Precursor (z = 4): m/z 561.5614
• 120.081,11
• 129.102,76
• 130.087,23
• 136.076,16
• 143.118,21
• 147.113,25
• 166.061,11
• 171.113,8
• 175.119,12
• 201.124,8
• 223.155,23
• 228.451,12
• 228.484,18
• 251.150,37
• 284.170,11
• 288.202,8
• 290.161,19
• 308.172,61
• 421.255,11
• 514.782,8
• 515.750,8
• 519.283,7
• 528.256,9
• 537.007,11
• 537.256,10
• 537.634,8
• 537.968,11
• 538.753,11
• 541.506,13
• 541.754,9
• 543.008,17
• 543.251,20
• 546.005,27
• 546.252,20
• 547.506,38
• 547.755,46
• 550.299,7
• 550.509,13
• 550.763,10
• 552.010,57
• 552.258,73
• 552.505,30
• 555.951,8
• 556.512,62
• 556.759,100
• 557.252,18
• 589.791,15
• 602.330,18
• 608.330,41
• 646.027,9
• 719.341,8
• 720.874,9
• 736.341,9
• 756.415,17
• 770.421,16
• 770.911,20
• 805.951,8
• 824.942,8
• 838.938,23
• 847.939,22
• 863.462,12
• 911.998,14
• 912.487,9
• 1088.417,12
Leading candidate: GLHLPDAGSGRQPALRPHVHK 0.90
Error: -1.4 ppm
Matched intensity: 29%
Cleavages seen: 8 of 20
Source protein: Insulin gene enhancer protein ISL-2 (ISL2, Q96A47)
Organism: Homo sapiens
Precursor neutral mass: 2242.216 Da
Assignments:
y1: 147.11
y2: 284.17
y14++: 770.42
y15++: 805.95
y15+++: 537.63
y16++: 863.46
y17++: 912.00
y17+++: 608.33
y18+++: 646.03
b2: 171.11
b3: 308.17
b4: 421.26
y1-H2O: 129.10
y1-NH3: 130.09
y6-NH3: 756.42
b3-H2O: 290.16
a2: 143.12
y15+++ 13C: 537.97

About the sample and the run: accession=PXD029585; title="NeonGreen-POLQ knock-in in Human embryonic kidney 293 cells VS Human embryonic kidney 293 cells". The sample derives from Homo sapiens. Sample details: strain: HEK-293T; material: nuclear extract; extract: mNeonGreen-Trap immunoprecipitation. Proteolysis was carried out with trypsin. The mass spectrometer used was Orbitrap Exploris 480, with HCD as the fragmentation method.